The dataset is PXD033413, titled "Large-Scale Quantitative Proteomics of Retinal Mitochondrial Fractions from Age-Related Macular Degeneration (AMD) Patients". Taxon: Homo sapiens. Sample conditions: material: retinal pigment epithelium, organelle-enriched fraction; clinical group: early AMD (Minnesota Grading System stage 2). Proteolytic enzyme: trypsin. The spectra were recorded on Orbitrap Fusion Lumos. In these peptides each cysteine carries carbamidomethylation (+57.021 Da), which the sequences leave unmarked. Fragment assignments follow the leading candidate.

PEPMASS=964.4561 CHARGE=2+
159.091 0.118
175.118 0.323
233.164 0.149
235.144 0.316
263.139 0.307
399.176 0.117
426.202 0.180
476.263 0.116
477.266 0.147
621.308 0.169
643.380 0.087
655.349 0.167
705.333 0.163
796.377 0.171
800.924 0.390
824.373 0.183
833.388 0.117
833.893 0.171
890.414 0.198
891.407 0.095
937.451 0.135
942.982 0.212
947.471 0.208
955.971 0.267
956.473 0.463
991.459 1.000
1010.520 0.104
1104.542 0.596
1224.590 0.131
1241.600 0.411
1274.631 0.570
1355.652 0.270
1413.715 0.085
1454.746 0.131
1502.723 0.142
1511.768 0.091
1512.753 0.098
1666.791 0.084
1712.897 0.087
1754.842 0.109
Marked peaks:
  175.118 y1
  705.333 y5
  890.414 y7
  991.459 y8
  1104.542 y9
  1241.600 y10
  621.308 y10^2+
  1355.652 y11
  1502.723 y12
  833.388 y13^2+
  263.139 b2
  426.202 b3
  824.373 b6
  937.451 b7
  1224.590 y10-NH3
  235.144 a2
  796.377 a6
  399.176 int FNH
  159.091 immonium W
  833.893 y13^2+ isotope
Call: VYYFNHITNASQWER, probability 99%
Mods: none | Molecular formula: C89H122N24O25 | Calculated mass: 1926.9013 Da | Precursor error: -1.9 ppm | Residues whose order the peaks leave open: V1-Y2, N9-A10, S11-E14